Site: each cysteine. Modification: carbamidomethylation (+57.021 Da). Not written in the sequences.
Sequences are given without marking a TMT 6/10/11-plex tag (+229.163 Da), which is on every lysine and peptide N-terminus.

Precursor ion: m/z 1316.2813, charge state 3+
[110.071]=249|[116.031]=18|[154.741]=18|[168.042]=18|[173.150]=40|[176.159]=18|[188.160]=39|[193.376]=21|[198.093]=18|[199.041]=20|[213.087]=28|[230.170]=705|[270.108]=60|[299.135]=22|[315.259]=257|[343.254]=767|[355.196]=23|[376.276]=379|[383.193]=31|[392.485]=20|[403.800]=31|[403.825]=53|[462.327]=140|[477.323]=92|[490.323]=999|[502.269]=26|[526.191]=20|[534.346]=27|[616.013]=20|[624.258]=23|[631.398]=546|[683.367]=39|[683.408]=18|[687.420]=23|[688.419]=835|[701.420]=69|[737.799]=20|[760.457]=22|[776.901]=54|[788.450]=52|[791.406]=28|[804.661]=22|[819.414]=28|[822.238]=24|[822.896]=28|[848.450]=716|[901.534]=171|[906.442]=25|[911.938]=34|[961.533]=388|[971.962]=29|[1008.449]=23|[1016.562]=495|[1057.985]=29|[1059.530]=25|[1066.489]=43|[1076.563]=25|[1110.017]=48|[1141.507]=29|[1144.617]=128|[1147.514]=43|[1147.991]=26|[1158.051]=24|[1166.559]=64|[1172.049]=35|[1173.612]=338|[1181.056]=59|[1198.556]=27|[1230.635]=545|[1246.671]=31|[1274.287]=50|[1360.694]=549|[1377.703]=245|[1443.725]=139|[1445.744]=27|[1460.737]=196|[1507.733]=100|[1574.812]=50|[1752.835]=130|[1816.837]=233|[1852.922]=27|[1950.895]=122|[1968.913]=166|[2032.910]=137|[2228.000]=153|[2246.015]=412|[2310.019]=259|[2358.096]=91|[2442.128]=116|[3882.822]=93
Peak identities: 376.276 is y1 +K, 477.323 is y2 +T, 534.346 is y3 +G, 631.398 is y4 +P, 688.419 is y5 +G, 848.450 is y6 +C, 961.533 is y7 +I, 1076.563 is y8 +D, 1173.612 is y9 +P, 1230.635 is y10 +G, 1377.703 is y11 +F, 819.414 is y13²⁺ +IM[+15.9949], 2246.015 is y18, 343.254 is b1 +L, 490.323 is b2 +F, 701.420 is b4 +PN, 788.450 is b5 +S, 901.534 is b6 +L, 1016.562 is b7 +D, 1144.617 is b8 +Q, 1360.694 is b10 +TD, 1507.733 is b11 +M[+15.9949], 822.896 is b12²⁺ +H, 1816.837 is b14 +GD, 2032.910 is b16 +SE, 2310.019 is b18 +YN, 1059.530 is y8-NH3, 1460.737 is y12-CH4SO, 2228.000 is y18-H2O, 683.408 is b4-H2O, 1443.725 is b11-CH4SO, 1752.835 is b14-CH4SO, 1968.913 is b16-CH4SO, 1008.449 is b16-NH3²⁺, 315.259 is a1, 462.327 is a2, 760.457 is a5, 213.087 is int(PD), 270.108 is int(GPD), 299.135 is int(PNS), 383.193 is int(GPDI), 110.071 is imm H, 230.170 is whole tag
Suggested sequence: LFPNSLDQTDM[+15.9949]HGDSEYNIM[+15.9949]FGPDICGPGTK
Match confidence: firm
Modifications: oxidation on M11 and oxidation on M20
Chemical formula: C165[13C]8H262N40[15N]2O57S3
Theoretical neutral mass: 3945.8265 Da
Error: -1.1 ppm
Protein match: Calreticulin (CALR, P27797)
Organism: Homo sapiens
Neutral mass: 3945.822 Da

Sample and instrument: The sample was taken from Homo sapiens. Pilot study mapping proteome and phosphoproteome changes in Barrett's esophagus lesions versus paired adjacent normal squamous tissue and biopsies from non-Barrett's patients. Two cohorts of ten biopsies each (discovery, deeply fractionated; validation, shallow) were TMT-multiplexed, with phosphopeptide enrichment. The sample: material: esophageal biopsy; multiplexed: Barrett's esophagus, paired adjacent normal and non-Barrett's control biopsies. Proteolysis: trypsin. MS instrument: Q Exactive HF-X. Fragment m/z values are singly charged equivalents where a charge could be assigned, and as recorded otherwise.